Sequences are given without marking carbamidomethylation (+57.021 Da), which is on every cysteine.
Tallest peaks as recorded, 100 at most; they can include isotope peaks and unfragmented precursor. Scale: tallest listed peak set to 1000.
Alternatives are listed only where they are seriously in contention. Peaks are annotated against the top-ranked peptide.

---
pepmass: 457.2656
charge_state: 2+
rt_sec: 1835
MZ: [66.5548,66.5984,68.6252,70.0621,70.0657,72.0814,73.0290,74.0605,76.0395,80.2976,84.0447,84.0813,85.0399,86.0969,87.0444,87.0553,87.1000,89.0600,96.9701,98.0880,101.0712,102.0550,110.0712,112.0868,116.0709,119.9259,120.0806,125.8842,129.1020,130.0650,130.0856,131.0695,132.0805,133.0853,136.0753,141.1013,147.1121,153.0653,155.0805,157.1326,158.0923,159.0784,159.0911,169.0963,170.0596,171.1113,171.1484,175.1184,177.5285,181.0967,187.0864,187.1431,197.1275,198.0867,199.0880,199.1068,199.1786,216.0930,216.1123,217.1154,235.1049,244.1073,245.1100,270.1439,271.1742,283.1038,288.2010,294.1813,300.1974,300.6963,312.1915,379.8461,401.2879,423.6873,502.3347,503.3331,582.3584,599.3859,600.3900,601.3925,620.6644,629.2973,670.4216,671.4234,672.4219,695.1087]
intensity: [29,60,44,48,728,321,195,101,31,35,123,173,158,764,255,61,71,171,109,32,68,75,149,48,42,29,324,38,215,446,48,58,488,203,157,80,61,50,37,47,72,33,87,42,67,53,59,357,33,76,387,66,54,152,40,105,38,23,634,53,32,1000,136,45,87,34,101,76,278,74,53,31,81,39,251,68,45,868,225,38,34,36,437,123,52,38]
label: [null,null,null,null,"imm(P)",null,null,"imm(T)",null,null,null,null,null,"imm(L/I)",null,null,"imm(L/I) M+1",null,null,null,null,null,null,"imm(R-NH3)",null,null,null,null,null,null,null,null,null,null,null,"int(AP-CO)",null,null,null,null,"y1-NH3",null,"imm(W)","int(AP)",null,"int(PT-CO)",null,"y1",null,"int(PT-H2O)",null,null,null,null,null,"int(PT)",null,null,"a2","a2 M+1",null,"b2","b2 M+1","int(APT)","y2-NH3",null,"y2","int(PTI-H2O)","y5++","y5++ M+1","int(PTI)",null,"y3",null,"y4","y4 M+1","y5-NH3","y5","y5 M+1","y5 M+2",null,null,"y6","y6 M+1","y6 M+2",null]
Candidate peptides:
1. GWAPTILR - 99%
Modifications: none; Formula: C43H68N12O10; Calculated mass: 912.5181 Da; Matched intensity: 57%; Cleavages seen: 6 of 7; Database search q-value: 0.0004; Protein match: Mitochondrial glutathione transporter SLC25A40 (Slc25a40, Q8BGP6); Protein positions: 199-206; Taxon: Mus musculus; Neutral mass: 912.517 Da

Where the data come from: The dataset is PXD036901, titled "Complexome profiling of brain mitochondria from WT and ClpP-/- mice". The analysed material came from Mus musculus. Experimental condition: run type: fraction series; material: brain mitochondria; genotype: Clpp knockout; extract: digitonin-solubilised mitochondrial complexes. Proteolysis: trypsin. Note that the data were acquired on Q Exactive with HCD fragmentation.